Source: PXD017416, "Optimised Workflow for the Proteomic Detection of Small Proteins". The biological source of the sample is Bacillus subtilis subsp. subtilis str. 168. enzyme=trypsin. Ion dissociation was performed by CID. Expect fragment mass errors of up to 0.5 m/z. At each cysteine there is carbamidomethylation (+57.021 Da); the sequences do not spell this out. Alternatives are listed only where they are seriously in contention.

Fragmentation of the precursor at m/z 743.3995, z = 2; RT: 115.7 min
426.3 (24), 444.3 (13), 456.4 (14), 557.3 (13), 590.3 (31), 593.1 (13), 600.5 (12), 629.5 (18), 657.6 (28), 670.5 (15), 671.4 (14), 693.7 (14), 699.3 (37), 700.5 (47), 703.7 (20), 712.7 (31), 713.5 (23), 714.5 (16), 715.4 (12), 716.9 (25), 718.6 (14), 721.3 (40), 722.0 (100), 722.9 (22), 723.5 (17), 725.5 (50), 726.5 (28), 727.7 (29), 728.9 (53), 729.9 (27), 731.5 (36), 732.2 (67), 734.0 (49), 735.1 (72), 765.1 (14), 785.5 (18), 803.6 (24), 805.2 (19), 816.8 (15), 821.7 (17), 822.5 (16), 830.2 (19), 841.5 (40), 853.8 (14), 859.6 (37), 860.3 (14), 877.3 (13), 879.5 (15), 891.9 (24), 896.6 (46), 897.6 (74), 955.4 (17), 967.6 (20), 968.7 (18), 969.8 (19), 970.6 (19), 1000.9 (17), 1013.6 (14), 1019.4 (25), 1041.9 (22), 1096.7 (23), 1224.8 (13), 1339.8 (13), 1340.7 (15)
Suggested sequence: [+43.0058]-EEVIRLIAEQDK [0.75]
What each peak is:
| m/z | ion |
|---|---|
| 734.0 | precursor-H2O²⁺ |
| 896.6 | b7 |
| 590.3 | y5 |
| 657.6 | y11²⁺ |
| 1096.7 | b9 |
| 967.6 | b8 |
| 879.5 | b7-NH3 |
| 670.5 | b5 |
| 1224.8 | b10 |
| 1339.8 | b11 |
| 593.1 | y10²⁺ |